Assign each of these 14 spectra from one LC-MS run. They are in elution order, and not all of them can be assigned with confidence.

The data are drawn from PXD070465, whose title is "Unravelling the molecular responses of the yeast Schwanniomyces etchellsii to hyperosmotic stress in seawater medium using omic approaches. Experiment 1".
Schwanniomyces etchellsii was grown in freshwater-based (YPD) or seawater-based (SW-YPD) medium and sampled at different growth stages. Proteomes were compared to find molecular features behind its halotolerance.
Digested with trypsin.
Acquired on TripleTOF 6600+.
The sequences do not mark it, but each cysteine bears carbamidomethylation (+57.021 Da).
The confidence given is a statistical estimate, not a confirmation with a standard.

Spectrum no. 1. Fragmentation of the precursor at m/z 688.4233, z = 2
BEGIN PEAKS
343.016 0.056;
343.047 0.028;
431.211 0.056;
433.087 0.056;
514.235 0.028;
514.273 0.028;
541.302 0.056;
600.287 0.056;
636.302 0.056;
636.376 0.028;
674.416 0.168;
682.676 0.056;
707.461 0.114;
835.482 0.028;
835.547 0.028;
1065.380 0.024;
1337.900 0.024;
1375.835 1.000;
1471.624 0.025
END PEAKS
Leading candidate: AENLIKPKPPIR
Estimated probability: 0.60
Peak assignments: 541.30 is b5, 707.46 is y6, 835.55 is y7, 1375.84 is p

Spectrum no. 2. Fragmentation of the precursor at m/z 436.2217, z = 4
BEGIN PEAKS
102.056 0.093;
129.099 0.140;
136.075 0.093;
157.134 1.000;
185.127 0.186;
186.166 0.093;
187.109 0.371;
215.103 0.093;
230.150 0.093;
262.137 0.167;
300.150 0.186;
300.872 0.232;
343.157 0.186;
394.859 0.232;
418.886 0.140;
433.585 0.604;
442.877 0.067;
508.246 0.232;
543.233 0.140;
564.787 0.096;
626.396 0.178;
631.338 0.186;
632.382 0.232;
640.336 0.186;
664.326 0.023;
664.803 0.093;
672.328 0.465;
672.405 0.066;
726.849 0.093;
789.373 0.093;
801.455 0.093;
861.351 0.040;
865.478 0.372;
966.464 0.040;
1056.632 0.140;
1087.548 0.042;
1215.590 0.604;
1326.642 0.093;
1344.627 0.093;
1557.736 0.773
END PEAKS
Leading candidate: AIDVQSIHDTSRPM[Oxidation]R
Estimated probability: 0.90
Formula: C71H120N24O25S
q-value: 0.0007
Stretches of unproven order: A1-I2, H8-R15
Peak assignments: 157.13 is a2, 185.13 is b2, 187.11 is int(DV-CO), 215.10 is int(DV), 300.15 is b3, 508.25 is y8(2+), 564.79 is y9(2+), 672.33 is y11(2+), 1215.59 is y10, 1326.64 is y11-NH3, 1557.74 is y13

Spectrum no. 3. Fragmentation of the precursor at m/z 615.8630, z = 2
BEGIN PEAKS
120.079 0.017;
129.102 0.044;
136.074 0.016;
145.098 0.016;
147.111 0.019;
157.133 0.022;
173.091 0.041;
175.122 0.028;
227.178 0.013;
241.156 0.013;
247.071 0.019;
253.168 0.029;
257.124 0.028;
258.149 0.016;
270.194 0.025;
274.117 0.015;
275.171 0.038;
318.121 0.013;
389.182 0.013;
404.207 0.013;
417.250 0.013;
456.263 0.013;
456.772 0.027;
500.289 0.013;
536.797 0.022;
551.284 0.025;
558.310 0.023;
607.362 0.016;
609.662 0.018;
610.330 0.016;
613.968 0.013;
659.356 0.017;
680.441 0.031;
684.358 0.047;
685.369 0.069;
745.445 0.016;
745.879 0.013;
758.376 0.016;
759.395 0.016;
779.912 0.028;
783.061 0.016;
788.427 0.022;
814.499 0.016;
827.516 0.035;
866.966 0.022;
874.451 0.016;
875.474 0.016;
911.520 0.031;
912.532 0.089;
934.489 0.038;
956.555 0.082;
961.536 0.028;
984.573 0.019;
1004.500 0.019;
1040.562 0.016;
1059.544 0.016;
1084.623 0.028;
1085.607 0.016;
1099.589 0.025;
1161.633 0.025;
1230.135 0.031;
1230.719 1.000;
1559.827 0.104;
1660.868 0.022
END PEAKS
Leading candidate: LRPTLVFEQK
Estimated probability: 0.99
Formula: C57H95N15O15
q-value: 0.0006
Stretches of unproven order: L1-R2, P3-V6
Peak assignments: 120.08 is immonium F, 129.10 is y1-H2O, 147.11 is y1, 253.17 is b2-NH3, 258.15 is y2-NH3, 270.19 is b2, 275.17 is y2, 404.21 is y3, 551.28 is y4, 607.36 is p-NH3(2+), 680.44 is b6, 827.52 is b7, 956.56 is b8, 961.54 is y8, 1084.62 is b9, 1230.72 is p

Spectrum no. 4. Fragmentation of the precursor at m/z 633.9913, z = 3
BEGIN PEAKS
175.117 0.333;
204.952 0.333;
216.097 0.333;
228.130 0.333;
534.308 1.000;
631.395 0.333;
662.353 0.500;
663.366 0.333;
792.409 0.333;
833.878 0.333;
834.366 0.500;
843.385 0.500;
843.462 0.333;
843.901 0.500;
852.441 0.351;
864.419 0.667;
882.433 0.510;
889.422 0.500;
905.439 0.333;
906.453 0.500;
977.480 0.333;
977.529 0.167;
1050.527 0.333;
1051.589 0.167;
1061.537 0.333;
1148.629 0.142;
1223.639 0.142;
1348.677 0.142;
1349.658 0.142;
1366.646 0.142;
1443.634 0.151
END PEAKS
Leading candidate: GAIHTVTDSINEGAPVYR
Estimated probability: 0.90
Formula: C82H130N24O28
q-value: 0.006
Stretches of unproven order: G1-S9, N11-E12, G13-A14, P15-Y17
Peak assignments: 175.12 is y1, 662.35 is y6, 864.42 is b9-H2O, 882.43 is b9, 905.44 is y8, 977.48 is b10-H2O, 1366.65 is b14

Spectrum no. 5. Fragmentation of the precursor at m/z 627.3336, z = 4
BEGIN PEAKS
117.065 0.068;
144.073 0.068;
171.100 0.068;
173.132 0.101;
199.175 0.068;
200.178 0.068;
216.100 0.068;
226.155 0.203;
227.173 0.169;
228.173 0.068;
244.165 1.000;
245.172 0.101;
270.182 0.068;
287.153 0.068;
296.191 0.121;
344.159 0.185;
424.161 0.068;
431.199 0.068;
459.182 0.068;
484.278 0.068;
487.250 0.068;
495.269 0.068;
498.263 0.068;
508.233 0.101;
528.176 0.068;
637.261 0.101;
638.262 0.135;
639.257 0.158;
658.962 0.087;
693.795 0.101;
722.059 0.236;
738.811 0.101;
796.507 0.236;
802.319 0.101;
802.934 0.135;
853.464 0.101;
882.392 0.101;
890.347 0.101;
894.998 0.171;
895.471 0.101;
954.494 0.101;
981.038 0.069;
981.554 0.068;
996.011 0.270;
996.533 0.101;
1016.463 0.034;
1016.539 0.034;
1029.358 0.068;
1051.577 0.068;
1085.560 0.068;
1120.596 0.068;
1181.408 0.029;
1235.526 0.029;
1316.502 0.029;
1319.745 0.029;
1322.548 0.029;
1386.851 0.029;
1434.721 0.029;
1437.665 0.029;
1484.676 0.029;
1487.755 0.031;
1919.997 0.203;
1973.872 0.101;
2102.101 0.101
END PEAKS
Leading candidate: GSQAMAIVEEKFHPKPQVAVDPK
Estimated probability: 0.90
Formula: C112H180N30O33S
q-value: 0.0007
Stretches of unproven order: G1-A4, M5-A6, I7-E10, K11-P14, P16-D21, P22-K23
Peak assignments: 117.07 is a2, 226.16 is y2-H2O, 244.17 is y2, 344.16 is b4, 853.46 is y8, 981.04 is y17(2+), 981.55 is y9, 1016.46 is b10, 1016.54 is b19-NH3(2+)

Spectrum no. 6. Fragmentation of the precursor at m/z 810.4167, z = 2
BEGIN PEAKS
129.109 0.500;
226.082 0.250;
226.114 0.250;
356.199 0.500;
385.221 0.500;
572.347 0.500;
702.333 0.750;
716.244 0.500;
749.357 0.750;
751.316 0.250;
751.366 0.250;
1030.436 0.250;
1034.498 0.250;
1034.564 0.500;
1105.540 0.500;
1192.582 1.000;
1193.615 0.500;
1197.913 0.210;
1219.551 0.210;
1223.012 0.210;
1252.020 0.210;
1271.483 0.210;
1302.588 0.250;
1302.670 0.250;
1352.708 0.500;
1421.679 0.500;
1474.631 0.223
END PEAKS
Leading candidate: VVTQSAEDAFPSQLK
Estimated probability: 0.90
Formula: C71H114N18O25
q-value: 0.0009
Stretches of unproven order: T3-Q4, E7-F10, P11-K15
Peak assignments: 572.35 is y5, 702.33 is y13-H2O(2+), 1034.50 is y9, 1105.54 is y10, 1192.58 is y11, 1421.68 is y13

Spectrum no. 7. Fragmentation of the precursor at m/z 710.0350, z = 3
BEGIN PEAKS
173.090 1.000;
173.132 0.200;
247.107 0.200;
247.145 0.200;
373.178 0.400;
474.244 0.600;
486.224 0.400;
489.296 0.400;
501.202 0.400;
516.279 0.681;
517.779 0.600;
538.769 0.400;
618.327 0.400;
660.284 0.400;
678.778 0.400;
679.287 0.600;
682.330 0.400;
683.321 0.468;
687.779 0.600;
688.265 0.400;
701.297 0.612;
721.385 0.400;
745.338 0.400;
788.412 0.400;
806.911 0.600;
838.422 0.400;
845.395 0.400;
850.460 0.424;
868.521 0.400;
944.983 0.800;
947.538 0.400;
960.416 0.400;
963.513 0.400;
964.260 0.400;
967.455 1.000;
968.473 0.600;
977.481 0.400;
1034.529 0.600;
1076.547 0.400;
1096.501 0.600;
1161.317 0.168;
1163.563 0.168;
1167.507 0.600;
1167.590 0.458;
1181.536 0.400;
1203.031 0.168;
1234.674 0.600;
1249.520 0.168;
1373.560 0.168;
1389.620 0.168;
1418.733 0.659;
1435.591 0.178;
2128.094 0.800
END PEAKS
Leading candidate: [Gln->pyro-Glu]-QKYISQYTVSPFATRPMK
Estimated probability: 0.90
Formula: C98H150N24O27S
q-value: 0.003
Stretches of unproven order: Q1-K2, Y3-I4, S5-Y7, T8-V9, S10-P11, F12-K18
Peak assignments: 516.28 is b4, 517.78 is y9(2+), 538.77 is b9-H2O(2+), 806.91 is y14(2+), 850.46 is y7, 944.98 is y16(2+), 977.48 is b8-H2O, 1034.53 is y9, 1076.55 is b9-H2O, 1163.56 is b10-H2O, 1234.67 is y11, 2128.09 is p

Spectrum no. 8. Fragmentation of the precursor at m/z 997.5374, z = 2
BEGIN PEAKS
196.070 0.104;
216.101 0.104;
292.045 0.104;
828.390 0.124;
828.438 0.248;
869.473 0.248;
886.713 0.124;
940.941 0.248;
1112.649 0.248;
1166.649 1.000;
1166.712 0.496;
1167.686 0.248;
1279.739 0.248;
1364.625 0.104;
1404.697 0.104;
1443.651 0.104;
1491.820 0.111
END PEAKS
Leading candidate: NTIQSGNIPTPALAIQAER
Estimated probability: 0.60
Peak assignments: 216.10 is b2, 1166.65 is y11, 1279.74 is y12, 1491.82 is b15

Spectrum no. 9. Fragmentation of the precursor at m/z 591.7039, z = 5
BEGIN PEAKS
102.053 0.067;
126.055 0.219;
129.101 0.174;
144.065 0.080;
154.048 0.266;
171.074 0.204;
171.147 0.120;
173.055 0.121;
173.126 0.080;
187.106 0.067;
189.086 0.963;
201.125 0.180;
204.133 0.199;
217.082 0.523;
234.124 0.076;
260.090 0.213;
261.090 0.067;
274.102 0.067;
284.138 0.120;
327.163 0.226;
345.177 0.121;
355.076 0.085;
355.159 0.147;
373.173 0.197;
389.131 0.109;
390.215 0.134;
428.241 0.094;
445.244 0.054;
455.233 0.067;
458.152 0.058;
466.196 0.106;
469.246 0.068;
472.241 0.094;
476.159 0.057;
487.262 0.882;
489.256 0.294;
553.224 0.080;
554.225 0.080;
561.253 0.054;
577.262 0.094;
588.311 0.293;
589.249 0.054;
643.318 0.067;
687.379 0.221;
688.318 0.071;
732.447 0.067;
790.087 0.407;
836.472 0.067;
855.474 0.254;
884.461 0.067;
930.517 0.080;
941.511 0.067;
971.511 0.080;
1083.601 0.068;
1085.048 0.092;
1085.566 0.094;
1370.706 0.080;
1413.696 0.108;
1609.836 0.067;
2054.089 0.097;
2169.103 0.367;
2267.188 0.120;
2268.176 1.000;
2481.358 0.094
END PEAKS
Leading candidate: SEGDSLVVDGHSIKVFGEKDPASIPWGK
Estimated probability: 0.90
Formula: C132H204N34O43
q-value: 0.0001
Stretches of unproven order: S1-E2, V8-D20, P21-A22, S23-I24, G27-K28
Peak assignments: 129.10 is y1-H2O, 187.11 is y2-NH3, 189.09 is a2, 204.13 is y2, 217.08 is b2, 260.09 is int(GDS), 274.10 is b3, 355.16 is int(EKD-H2O), 373.17 is int(EKD), 389.13 is b4, 390.22 is y3, 428.24 is y8(2+), 458.15 is b5-H2O, 476.16 is b5, 487.26 is y4, 561.25 is a6, 589.25 is b6, 687.38 is y6, 688.32 is b7, 855.47 is y8, 1413.70 is y13-H2O, 2267.19 is y21

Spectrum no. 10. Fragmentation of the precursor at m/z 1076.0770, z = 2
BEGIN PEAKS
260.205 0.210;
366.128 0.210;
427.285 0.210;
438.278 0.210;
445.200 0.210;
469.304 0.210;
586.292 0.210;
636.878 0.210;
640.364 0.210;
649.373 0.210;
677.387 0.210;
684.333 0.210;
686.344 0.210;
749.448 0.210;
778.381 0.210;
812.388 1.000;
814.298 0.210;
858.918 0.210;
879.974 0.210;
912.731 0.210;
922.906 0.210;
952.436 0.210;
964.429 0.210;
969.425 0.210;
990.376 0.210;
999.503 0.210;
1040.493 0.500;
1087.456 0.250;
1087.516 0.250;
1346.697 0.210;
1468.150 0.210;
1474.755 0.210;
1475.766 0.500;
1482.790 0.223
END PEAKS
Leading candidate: YLVTLSPQPIQVPENPAER
Estimated probability: 0.60
Peak assignments: 586.29 is y5, 677.39 is b6, 812.39 is y7, 1474.76 is y13

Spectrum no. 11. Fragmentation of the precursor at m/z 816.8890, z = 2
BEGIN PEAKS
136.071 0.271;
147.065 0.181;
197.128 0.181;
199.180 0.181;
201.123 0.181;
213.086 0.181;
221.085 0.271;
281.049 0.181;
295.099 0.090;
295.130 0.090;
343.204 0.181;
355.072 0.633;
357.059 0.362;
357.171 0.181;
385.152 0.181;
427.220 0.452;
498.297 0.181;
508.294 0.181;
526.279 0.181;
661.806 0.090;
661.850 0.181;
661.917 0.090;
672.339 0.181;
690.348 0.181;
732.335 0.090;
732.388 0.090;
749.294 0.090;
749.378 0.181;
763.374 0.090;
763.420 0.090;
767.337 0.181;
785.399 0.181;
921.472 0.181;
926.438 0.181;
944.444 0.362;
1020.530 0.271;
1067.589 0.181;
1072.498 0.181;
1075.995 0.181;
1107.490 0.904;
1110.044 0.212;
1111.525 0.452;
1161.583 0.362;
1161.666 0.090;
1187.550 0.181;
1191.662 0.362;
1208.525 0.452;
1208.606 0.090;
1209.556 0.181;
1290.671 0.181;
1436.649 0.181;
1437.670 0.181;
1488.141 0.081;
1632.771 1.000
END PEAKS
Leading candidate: VPDLTYCAFNAFSK
Estimated probability: 0.90
Formula: C75H109N17O22S
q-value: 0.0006
Stretches of unproven order: V1-P2, D3-L4, C7-K14
Peak assignments: 197.13 is b2, 526.28 is b5, 944.44 is y8, 1107.49 is y9, 1208.53 is y10, 1436.65 is y12, 1632.77 is p

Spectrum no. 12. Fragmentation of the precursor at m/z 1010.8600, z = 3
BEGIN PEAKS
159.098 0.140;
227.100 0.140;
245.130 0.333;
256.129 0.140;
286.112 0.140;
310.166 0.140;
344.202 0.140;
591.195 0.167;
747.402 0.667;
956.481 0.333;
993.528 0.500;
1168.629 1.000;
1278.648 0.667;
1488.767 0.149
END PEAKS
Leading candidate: RVGDVKEGDVIPEVSTAGDIAVTLGEFEK
Estimated probability: 0.60
Peak assignments: 747.40 is b14(2+), 956.48 is b9, 993.53 is y9, 1168.63 is b11, 1278.65 is y12

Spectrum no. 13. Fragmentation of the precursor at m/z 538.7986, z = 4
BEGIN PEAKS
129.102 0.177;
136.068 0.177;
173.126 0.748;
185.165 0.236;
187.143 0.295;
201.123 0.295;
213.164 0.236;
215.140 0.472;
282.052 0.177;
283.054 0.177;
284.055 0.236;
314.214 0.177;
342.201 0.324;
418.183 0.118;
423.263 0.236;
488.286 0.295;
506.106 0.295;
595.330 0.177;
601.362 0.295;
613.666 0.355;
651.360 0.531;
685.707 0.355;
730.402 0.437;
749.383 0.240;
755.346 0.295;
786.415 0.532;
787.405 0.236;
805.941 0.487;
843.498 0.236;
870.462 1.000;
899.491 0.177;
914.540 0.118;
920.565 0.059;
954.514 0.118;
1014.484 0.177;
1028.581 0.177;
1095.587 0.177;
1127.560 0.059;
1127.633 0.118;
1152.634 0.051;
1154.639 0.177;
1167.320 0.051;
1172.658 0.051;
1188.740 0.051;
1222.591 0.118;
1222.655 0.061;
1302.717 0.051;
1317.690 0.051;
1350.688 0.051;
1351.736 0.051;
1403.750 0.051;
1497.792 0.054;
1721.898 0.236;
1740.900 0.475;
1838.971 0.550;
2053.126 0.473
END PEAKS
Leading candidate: VTLVELFKEGHIFTDLYK
Estimated probability: 0.99
Formula: C103H158N22O28
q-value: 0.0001
Stretches of unproven order: E9-H11, F13-D15, L16-K18
Peak assignments: 129.10 is y1-H2O, 173.13 is a2, 187.14 is int(TL-CO), 201.12 is b2, 215.14 is int(TL), 314.21 is b3, 423.26 is y3, 613.67 is y15(3+), 651.36 is y16(3+), 749.38 is y12(2+), 786.42 is y6, 805.94 is y13(2+), 870.46 is y14(2+), 899.49 is y7, 1222.59 is y10, 1350.69 is y11, 1497.79 is y12, 1721.90 is y14-H2O, 1838.97 is y15, 2053.13 is y17

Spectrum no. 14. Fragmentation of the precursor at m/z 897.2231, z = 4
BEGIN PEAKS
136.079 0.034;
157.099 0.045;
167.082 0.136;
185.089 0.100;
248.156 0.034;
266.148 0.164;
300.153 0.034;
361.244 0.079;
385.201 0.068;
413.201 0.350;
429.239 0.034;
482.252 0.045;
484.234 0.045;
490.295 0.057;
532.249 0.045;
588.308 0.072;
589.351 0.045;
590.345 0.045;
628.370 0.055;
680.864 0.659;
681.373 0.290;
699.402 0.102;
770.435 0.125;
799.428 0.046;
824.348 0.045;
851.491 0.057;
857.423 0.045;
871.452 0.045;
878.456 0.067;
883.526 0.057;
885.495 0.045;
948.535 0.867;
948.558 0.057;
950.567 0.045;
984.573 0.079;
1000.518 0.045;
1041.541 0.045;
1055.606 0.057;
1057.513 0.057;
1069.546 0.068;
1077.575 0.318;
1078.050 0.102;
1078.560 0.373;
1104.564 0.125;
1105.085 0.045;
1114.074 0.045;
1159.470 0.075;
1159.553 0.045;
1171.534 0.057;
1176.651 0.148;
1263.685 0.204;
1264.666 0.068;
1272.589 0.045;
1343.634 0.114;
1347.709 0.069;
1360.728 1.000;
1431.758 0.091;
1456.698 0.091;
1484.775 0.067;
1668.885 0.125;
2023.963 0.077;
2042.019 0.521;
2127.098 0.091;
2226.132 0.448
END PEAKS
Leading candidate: KAEVSLAALTAYEHIASGNDLAPSVEPYVVELTK
Estimated probability: 0.99
Formula: C161H257N39O53
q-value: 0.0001
Stretches of unproven order: K1-L6, Y12-E13, G18-D20, Y28-V29, T33-K34
Peak assignments: 248.16 is y2, 300.15 is int(AEV), 361.24 is y3, 413.20 is int(PSVE), 490.30 is y4, 589.35 is y5, 628.37 is b6, 680.86 is y12(2+), 699.40 is b7, 770.44 is b8, 799.43 is b15(2+), 851.49 is y7, 878.46 is b17(2+), 883.53 is b9, 948.54 is y8, 984.57 is b10, 1055.61 is b11, 1069.55 is b21-NH3(2+), 1077.58 is y9, 1078.05 is b21(2+), 1104.56 is b22-H2O(2+), 1176.65 is y10, 1263.69 is y11, 1347.71 is b13, 1360.73 is y12, 1431.76 is y13, 1484.78 is b14, 1668.89 is b16, 2042.02 is b20, 2226.13 is b22